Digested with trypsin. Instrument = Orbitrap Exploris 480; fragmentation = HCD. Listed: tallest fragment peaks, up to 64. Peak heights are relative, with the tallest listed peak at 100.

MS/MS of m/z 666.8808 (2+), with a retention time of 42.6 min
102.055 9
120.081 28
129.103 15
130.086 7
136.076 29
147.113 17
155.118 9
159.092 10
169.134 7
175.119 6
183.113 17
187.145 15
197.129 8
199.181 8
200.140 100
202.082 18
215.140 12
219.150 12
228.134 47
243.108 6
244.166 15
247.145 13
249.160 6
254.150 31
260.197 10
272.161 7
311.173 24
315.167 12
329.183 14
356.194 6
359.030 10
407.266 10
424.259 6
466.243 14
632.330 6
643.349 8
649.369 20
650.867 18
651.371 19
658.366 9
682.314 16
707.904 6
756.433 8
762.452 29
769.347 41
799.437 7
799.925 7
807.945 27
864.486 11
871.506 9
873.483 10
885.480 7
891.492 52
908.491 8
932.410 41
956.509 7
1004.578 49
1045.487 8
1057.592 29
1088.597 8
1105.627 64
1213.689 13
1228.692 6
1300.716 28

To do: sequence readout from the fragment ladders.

For precursor m/z 666.8808 and charge 2+: neutral mass 1331.747 Da.

y ladder as read from the C-terminus, with water plus a proton (19.018) as the base:
y1 147.113: +128.095 = K
y2 260.197: +113.084 = L/I
y3 407.266: +147.069 = F
y5 649.369: +242.103 = a gap that could be N + Q
y6 762.452: +113.083 = L/I
y7 891.492: +129.040 = E
y8 1004.578: +113.086 = L/I
y9 1105.627: +101.049 = T
Last y -> MH+ (whole peptide): 227.13 = a gap that could be A + R, or L/I + N, or Q + V

b series, read from the N-terminus, starting from a proton (1.007):
b2 228.134: +227.127 = a gap that could be A + R, or L/I + N, or Q + V
b3 329.183: +101.049 = T

These steps get as far as <gap 227.127>TLEL<gap 242.103>FLK, leaving the gaps open. Each L may be isoleucine.

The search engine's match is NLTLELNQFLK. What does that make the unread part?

The gap of 227.127 is NL, calculated 227.127.
The gap of 242.103 is NQ, calculated 242.102.
Peptide mass: 1331.745 Da (calculated).

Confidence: 99%
Matched peaks:
mz,ion
102.055,imm E
120.081,imm F
129.103,y1-18
130.086,y1-17
147.113,y1
187.145,int. LT-28
197.129,int. LT-18
200.140,a2
215.140,int. LT
228.134,b2
243.108,int. NQ
260.197,y2
311.173,b3-18
329.183,b3
356.194,int. LNQ
407.266,y3
424.259,b4-18
649.369,y5
658.366,prec-17^2
762.452,y6
873.483,y7-18
891.492,y7
908.491,b8-18
1004.578,y8
1088.597,y9-17
1105.627,y9
Likely also present: VFEPVALEAIYSTDYQR, 3+, precursor 667.67. Ions: y1 175.119, b2 247.145, y3 466.243, b6 643.349, y5 682.314, b7 756.433, y6 769.347, y7 932.410, b9 956.509